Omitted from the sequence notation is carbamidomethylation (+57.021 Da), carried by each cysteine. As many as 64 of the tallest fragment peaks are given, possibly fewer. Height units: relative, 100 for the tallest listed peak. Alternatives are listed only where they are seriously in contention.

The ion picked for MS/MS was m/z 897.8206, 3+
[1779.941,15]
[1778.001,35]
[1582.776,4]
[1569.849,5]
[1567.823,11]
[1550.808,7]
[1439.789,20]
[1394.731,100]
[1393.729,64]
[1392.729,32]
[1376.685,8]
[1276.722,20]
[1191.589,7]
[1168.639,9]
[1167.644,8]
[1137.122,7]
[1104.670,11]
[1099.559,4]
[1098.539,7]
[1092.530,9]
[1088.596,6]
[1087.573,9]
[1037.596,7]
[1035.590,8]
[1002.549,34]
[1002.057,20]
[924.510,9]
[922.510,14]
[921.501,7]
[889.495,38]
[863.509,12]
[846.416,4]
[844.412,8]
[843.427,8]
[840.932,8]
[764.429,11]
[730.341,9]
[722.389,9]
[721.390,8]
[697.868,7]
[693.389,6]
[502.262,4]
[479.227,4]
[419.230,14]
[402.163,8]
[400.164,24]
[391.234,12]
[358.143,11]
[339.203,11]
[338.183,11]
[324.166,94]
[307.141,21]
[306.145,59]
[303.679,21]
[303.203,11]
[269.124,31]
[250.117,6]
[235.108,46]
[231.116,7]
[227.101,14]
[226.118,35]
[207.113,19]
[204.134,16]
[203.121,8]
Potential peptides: {"AYAIVGNPQPIQYGDKIVALIEYR": 0.99}
Molecular formula: C125H195N31O35
Calculated mass: 2690.4432 Da
Error: -1.2 ppm
Share of listed intensity explained: 38%
Backbone bonds with an ion: 14 of 23
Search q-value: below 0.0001
Source protein: Citrate lyase alpha chain (citF, A0AAX1K3X1)
Measured neutral mass: 2690.440 Da
Assignments:
[1779.941,15] [?]
[1778.001,35] [y15]
[1582.776,4] [?]
[1569.849,5] [?]
[1567.823,11] [y13]
[1550.808,7] [y13-NH3]
[1439.789,20] [y12]
[1394.731,100] [?]
[1393.729,64] [?]
[1392.729,32] [?]
[1376.685,8] [?]
[1276.722,20] [y11]
[1191.589,7] [?]
[1168.639,9] [b22-H2O++]
[1167.644,8] [?]
[1137.122,7] [y20++]
[1104.670,11] [y9]
[1099.559,4] [?]
[1098.539,7] [?]
[1092.530,9] [?]
[1088.596,6] [?]
[1087.573,9] [y19++]
[1037.596,7] [?]
[1035.590,8] [?]
[1002.549,34] [?]
[1002.057,20] [y17++]
[924.510,9] [?]
[922.510,14] [?]
[921.501,7] [?]
[889.495,38] [y15++]
[863.509,12] [y7]
[846.416,4] [?]
[844.412,8] [?]
[843.427,8] [?]
[840.932,8] [?]
[764.429,11] [y6]
[730.341,9] [?]
[722.389,9] [?]
[721.390,8] [?]
[697.868,7] [?]
[693.389,6] [y5]
[502.262,4] [internal PIQY]
[479.227,4] [?]
[419.230,14] [b4]
[402.163,8] [?]
[400.164,24] [?]
[391.234,12] [a4]
[358.143,11] [?]
[339.203,11] [internal QPI]
[338.183,11] [y2]
[324.166,94] [?]
[307.141,21] [?]
[306.145,59] [b3]
[303.679,21] [?]
[303.203,11] [?]
[269.124,31] [internal GNP]
[250.117,6] [?]
[235.108,46] [b2]
[231.116,7] [?]
[227.101,14] [?]
[226.118,35] [?]
[207.113,19] [a2]
[204.134,16] [?]
[203.121,8] [?]

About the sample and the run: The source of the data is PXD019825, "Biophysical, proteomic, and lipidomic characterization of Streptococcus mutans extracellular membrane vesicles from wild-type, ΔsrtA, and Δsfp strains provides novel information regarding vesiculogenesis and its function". The origin of the sample is Streptococcus mutans serotype C. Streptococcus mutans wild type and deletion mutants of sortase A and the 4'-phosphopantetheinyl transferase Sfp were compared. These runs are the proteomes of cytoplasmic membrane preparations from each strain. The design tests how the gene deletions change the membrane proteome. Sample details: material: cytoplasmic membrane; medium: Terleckyj defined medium; genotype: wild type. The protease here was trypsin. The mass spectrometer was Q Exactive HF.